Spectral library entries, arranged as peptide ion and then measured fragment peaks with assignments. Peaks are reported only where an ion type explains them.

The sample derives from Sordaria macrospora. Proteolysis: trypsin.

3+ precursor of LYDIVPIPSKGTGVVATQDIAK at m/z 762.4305
169.134 / 15 internal-VP-CO
183.149 / 151 internal-PI-CO
185.092 / 32 internal-PS
185.164 / 47 internal-IV-CO
197.128 / 28 internal-VP
201.123 / 99 y(2)-NH3
211.144 / 86 internal-PI
213.159 / 71 internal-IV
216.134 / 32 internal-SK
218.150 / 66 y(2)
229.117 / 77 internal-DI
249.159 / 239 a(2)
277.154 / 132 b(2)
279.097 / 58 internal-YD
310.212 / 19 internal-IVP
313.186 / 167 internal-PSK
328.186 / 106 internal-DIV
331.234 / 45 y(3)
345.141 / 16 internal-TQD
364.186 / 21 a(3)
392.180 / 821 b(3)
471.255 / 23 internal-PSKGT
477.270 / 194 a(4)
491.249 / 159 internal-YDIV
505.265 / 143 b(4)
571.797 / 17 y(12)-NH3++
574.318 / 28 y(5)
576.340 / 59 a(5)
604.329 / 63 b(5)
675.365 / 99 y(6)
687.871 / 11 y(14)++
727.905 / 18 y(15)-NH3++
746.404 / 179 y(7)
797.445 / 27 b(16)-NH3++
832.966 / 29 y(17)-NH3++
845.470 / 159 y(8)
891.004 / 43 y(18)++
944.529 / 20 y(9)
1001.565 / 109 y(10)
1005.064 / 17 y(20)++
1102.610 / 79 y(11)
1159.632 / 274 y(12)
1287.721 / 88 y(13)
1374.744 / 23 y(14)
1453.785 / 185 y(15)-H2O
1471.810 / 1000 y(15)
1584.880 / 40 y(16)
1681.942 / 341 y(17)
ID confidence: near certain

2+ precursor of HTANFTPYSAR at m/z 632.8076
110.072 / 1000 imm H
175.119 / 81 y(1)
211.119 / 93 a(2)
221.103 / 26 b(2)-H2O
239.114 / 454 b(2)
246.154 / 12 y(2)
287.136 / 11 internal-TAN
292.142 / 14 b(3)-H2O
310.151 / 15 b(3)
316.162 / 12 y(3)-NH3
406.183 / 17 b(4)-H2O
424.194 / 40 b(4)
553.254 / 14 b(5)-H2O
571.263 / 40 b(5)
576.278 / 75 y(5)-NH3
593.302 / 251 y(5)
623.802 / 572 precursor-H2O++
654.298 / 41 b(6)-H2O
672.310 / 18 b(6)
694.354 / 161 y(6)
841.414 / 162 y(7)
938.432 / 23 y(8)-NH3
955.461 / 290 y(8)
1026.499 / 792 y(9)
1127.553 / 427 y(10)
ID confidence: near certain

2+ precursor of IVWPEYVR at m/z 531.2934
86.097 / 295 imm L/I
159.091 / 646 imm W
175.119 / 66 y(1)
185.165 / 352 a(2)
213.160 / 154 b(2)
227.102 / 18 internal-PE
274.187 / 17 y(2)
286.155 / 19 internal-VW
332.176 / 58 y(5)++
390.165 / 32 internal-PEY
416.701 / 55 y(6)-NH3++
425.213 / 28 y(6)++
437.250 / 124 y(3)
566.291 / 69 y(4)
646.318 / 27 y(5)-NH3
663.344 / 1000 y(5)
831.417 / 22 y(6)-H2O
832.398 / 27 y(6)-NH3
849.425 / 449 y(6)
ID confidence: near certain

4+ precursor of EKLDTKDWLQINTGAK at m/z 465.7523
129.102 / 939 y(1)-H2O
130.086 / 177 y(1)-NH3
147.113 / 347 y(1)
159.092 / 470 imm W
200.140 / 77 y(2)-H2O
201.123 / 76 y(2)-NH3
216.098 / 153 internal-NT
218.150 / 229 y(2)
228.134 / 62 internal-IN
240.134 / 625 b(2)-H2O
242.150 / 68 internal-LQ
255.109 / 54 internal-NTG-H2O
258.145 / 84 b(2)
273.120 / 67 internal-NTG
275.171 / 401 y(3)
302.113 / 133 internal-DW
344.155 / 92 internal-NTGA
353.218 / 143 b(3)-H2O
357.204 / 65 y(7)-H2O++
371.229 / 119 b(3)
376.219 / 600 y(4)
386.204 / 68 internal-INTG
406.713 / 46 b(7)-H2O++
468.246 / 311 b(4)-H2O
472.248 / 209 y(5)-H2O
473.236 / 332 y(5)-NH3
486.254 / 221 b(4)
490.262 / 1000 y(5)
531.256 / 51 internal-TKDW
543.289 / 44 internal-KDWL
565.296 / 97 b(9)++
569.294 / 98 b(5)-H2O
585.335 / 96 y(6)-H2O
586.323 / 163 y(6)-NH3
603.347 / 839 y(6)
714.378 / 401 y(7)-NH3
812.410 / 112 b(7)-H2O
830.428 / 69 b(7)
998.488 / 264 b(8)-H2O
1016.506 / 193 b(8)
1111.576 / 231 b(9)-H2O
ID confidence: near certain